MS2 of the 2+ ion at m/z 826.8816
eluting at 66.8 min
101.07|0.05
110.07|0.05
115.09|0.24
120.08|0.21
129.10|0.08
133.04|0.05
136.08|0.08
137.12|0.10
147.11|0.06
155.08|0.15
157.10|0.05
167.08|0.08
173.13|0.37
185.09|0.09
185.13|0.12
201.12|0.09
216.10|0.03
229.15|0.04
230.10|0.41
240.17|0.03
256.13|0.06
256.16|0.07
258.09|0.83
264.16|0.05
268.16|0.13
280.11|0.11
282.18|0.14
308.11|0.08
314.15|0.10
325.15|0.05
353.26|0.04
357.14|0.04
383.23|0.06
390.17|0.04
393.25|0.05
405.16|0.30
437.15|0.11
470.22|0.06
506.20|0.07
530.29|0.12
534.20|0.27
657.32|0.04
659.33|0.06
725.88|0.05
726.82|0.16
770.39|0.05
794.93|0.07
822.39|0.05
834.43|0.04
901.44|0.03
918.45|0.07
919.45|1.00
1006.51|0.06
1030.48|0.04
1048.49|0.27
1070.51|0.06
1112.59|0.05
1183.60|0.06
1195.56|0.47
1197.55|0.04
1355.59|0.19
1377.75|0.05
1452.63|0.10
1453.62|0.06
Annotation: imm(F) 120.08, imm(C(cam)) 133.04, imm(Y) 136.08, a2 173.13, y1 185.13, b2 201.12, PC[Carbamidomethyl]-CO internal 230.10, PC[Carbamidomethyl] internal 258.09, C[Carbamidomethyl]F-CO internal 280.11, y2 282.18, C[Carbamidomethyl]F internal 308.11, y3 383.23, EPY internal 390.17, PC[Carbamidomethyl]F internal 405.16, C[Carbamidomethyl]FE internal 437.15, y4 530.29, PC[Carbamidomethyl]FE internal 534.20, y5 659.33, y11++ 726.82, y6 822.39, y7-H2O 901.44, y7 919.45, y8-H2O 1030.48, y8 1048.49, y9 1195.56, y10 1355.59, y11 1452.63
Rank 1: SLPC[Carbamidomethyl]FEPYEFTPR[Label:13C(6)15N(4)] (confidence 0.90)
Calculated mass: 1651.7580 Da | Bond coverage: 11 of 12 | Source protein: DNA-directed RNA polymerase I subunit RPA1 (POLR1A, O95602) | Residues: 934-946 | Protein's organism: Homo sapiens | Measured neutral mass: 1651.749 Da

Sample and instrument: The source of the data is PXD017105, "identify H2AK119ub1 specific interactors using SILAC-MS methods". Source organism: Homo sapiens. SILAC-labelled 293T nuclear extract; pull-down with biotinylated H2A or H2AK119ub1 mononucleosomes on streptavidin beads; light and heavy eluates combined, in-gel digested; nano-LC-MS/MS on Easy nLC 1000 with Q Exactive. Experimental condition: strain: HEK293T; material: nuclear extract pull-down; extract: mononucleosome pull-down, in-gel digest; bait: H2AK119ub1 mononucleosome and unmodified H2A mononucleosome mixed. For digestion, trypsin was used. Peptides were fragmented with HCD and the spectra were recorded on Q Exactive.